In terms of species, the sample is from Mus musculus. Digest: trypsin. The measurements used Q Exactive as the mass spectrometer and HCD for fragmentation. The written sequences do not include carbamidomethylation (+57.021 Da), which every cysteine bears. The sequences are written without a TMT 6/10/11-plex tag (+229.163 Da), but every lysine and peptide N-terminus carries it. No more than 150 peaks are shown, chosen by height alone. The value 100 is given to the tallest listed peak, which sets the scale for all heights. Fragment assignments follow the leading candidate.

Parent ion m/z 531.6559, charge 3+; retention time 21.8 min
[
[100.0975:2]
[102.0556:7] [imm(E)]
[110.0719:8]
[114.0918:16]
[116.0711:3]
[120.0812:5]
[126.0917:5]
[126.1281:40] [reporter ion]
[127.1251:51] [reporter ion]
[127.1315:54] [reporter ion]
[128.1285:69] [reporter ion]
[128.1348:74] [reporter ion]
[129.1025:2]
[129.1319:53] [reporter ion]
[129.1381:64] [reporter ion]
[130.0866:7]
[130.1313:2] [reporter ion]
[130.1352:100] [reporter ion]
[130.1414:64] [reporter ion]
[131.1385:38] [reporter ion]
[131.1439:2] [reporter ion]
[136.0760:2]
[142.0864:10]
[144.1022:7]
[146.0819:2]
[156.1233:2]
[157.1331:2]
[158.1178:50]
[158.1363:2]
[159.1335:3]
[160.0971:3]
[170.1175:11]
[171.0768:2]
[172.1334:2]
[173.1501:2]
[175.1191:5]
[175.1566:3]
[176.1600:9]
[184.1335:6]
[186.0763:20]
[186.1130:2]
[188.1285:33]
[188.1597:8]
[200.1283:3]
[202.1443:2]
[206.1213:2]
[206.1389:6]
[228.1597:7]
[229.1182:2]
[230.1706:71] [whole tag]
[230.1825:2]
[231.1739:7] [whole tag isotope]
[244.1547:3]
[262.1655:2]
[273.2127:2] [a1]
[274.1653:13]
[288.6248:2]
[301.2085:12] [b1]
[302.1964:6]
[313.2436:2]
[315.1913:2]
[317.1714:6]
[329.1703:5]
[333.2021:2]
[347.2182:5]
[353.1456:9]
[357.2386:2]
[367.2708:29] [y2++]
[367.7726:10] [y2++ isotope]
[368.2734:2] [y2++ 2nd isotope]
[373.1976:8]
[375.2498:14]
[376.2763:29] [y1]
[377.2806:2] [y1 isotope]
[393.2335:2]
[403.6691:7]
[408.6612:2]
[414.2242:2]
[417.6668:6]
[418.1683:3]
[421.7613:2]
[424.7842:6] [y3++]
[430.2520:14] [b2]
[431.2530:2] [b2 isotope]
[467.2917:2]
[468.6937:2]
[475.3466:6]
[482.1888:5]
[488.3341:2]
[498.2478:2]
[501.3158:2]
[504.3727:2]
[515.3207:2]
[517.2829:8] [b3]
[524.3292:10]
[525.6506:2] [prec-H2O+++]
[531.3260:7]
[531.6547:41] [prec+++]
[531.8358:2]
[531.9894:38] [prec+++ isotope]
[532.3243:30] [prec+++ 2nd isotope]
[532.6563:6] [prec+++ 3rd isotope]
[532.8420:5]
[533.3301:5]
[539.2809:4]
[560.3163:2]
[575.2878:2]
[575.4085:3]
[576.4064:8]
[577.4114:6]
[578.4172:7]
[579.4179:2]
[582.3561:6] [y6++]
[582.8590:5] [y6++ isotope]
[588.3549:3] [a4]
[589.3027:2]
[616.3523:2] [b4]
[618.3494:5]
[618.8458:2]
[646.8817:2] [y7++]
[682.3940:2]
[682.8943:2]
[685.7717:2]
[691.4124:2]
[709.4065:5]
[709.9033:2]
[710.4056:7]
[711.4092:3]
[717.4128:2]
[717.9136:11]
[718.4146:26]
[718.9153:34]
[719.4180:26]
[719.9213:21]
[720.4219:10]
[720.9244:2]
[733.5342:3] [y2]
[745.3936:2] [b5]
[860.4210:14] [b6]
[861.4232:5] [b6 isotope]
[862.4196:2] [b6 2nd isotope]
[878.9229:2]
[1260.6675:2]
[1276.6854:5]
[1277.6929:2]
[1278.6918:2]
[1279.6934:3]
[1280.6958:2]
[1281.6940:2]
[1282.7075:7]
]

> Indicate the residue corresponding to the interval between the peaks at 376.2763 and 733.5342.
Gap: 357.2579 | Match: lysine (K) with a TMT 6/10/11-plex tag | Residue mass: 357.2579

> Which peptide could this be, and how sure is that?
AESVEDKK
Probability: 0.99

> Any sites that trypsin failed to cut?
missed=1; after K7.

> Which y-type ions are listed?
y1, y2, y3, y6 and y7.